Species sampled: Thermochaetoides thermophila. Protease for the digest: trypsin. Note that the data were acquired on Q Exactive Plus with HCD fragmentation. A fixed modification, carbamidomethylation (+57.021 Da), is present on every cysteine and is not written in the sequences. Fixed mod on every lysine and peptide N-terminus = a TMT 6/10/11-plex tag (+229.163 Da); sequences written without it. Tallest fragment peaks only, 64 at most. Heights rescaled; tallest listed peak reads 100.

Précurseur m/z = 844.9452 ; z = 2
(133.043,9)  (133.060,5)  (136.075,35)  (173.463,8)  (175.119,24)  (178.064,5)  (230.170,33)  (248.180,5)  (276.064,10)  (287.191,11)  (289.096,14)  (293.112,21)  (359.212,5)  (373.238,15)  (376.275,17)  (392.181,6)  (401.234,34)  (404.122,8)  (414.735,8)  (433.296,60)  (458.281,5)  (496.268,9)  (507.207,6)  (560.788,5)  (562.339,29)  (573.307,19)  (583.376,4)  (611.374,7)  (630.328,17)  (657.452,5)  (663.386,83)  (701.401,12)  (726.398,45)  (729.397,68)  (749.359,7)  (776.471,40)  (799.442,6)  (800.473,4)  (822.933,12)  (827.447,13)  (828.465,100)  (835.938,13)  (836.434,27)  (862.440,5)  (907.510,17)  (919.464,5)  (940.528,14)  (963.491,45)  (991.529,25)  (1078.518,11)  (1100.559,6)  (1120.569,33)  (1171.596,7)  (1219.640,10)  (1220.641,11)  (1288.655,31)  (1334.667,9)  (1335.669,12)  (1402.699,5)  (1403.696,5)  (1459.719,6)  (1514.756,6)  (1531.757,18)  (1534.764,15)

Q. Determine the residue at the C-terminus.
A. The residue is arginine (R).

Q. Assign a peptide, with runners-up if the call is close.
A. GNPLDTLCATLER, 99%

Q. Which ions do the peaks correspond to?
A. y1 +R = 175.119, y6 = 749.359, y7 +L = 862.440, y8 +T = 963.491, y9 +D = 1078.518, y11 +PL = 1288.655, y12 +N = 1402.699, b1 +G = 287.191, b2 +N = 401.234, b4 +PL = 611.374, b5 +D = 726.398, b6 +T = 827.447, b7 +L = 940.528, b8 +C = 1100.559, b9 +A = 1171.596, a2 = 373.238, a4 = 583.376, p-H2O^2 = 835.938, p-NH3^2 = 836.434, imm. C(cam) = 133.043, whole tag = 230.170, y12 M+1 = 1403.696
Looks chimeric with: EVDGVVYEVDCQMITEGK, 3+, precursor 843.76. Ions: y1 = 376.275, y2 = 433.296, b2 = 458.281, y3 = 562.339, b3 = 573.307, b4 = 630.328, y4 = 663.386, b5 = 729.397, y5 = 776.471, b6 = 828.465, y6 = 907.510, b7 = 991.529, b8 = 1120.569, b9 = 1219.640, b10 = 1334.667